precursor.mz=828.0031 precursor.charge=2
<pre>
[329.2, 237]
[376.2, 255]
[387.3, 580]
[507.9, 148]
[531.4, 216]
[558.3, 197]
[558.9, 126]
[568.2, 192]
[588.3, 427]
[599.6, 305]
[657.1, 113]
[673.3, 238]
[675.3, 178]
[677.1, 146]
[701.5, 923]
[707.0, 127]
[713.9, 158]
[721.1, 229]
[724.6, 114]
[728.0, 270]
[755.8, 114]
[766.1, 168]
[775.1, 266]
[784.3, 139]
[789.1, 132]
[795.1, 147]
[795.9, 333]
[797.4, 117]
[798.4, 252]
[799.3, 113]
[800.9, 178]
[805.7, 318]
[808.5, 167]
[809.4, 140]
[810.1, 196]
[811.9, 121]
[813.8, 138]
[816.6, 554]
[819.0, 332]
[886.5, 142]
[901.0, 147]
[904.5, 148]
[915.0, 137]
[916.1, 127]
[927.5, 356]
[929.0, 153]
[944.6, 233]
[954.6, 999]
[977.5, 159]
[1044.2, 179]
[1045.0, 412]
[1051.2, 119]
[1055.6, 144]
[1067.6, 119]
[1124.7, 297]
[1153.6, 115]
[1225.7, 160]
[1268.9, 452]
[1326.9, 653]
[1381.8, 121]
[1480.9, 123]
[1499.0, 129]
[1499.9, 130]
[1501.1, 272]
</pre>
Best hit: [+229.1629]-VTTGIPELLDLVR (high)
PTMs: a TMT 6/10/11-plex tag on the N-terminus
Molecular formula: C72[13C]4H132N17[15N]O22
Monoisotopic mass: 1653.9868 Da
Protein match: U6 snRNA phosphodiesterase 1 (PAPYR_1462, A0ABQ8UYI0)
Residues: 124-136
Taxon: Paratrimastix pyriformis
Stretches of unproven order: none
Fragment matches:
<pre>
[329.2, 237] [b1]
[376.2, 255] [?]
[387.3, 580] [y3]
[507.9, 148] [?]
[531.4, 216] [b3]
[558.3, 197] [?]
[558.9, 126] [?]
[568.2, 192] [?]
[588.3, 427] [b4]
[599.6, 305] [?]
[657.1, 113] [?]
[673.3, 238] [?]
[675.3, 178] [?]
[677.1, 146] [?]
[701.5, 923] [b5]
[707.0, 127] [?]
[713.9, 158] [?]
[721.1, 229] [?]
[724.6, 114] [?]
[728.0, 270] [?]
[755.8, 114] [?]
[766.1, 168] [?]
[775.1, 266] [?]
[784.3, 139] [?]
[789.1, 132] [?]
[795.1, 147] [?]
[795.9, 333] [?]
[797.4, 117] [?]
[798.4, 252] [b6]
[799.3, 113] [b6 13C]
[800.9, 178] [?]
[805.7, 318] [?]
[808.5, 167] [?]
[809.4, 140] [?]
[810.1, 196] [?]
[811.9, 121] [?]
[813.8, 138] [?]
[816.6, 554] [?]
[819.0, 332] [p-18^2+]
[886.5, 142] [?]
[901.0, 147] [?]
[904.5, 148] [?]
[915.0, 137] [?]
[916.1, 127] [?]
[927.5, 356] [b7]
[929.0, 153] [?]
[944.6, 233] [?]
[954.6, 999] [y8]
[977.5, 159] [?]
[1044.2, 179] [?]
[1045.0, 412] [?]
[1051.2, 119] [?]
[1055.6, 144] [?]
[1067.6, 119] [y9]
[1124.7, 297] [y10]
[1153.6, 115] [b9]
[1225.7, 160] [y11]
[1268.9, 452] [b10]
[1326.9, 653] [y12]
[1381.8, 121] [b11]
[1480.9, 123] [b12]
[1499.0, 129] [?]
[1499.9, 130] [?]
[1501.1, 272] [?]
</pre>

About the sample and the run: The sample under study is from Paratrimastix pyriformis. The peptides result from digestion with trypsin. The instrument was Orbitrap Fusion, and the fragmentation method was CID. The fragment scans are low resolution (about ±0.5 m/z).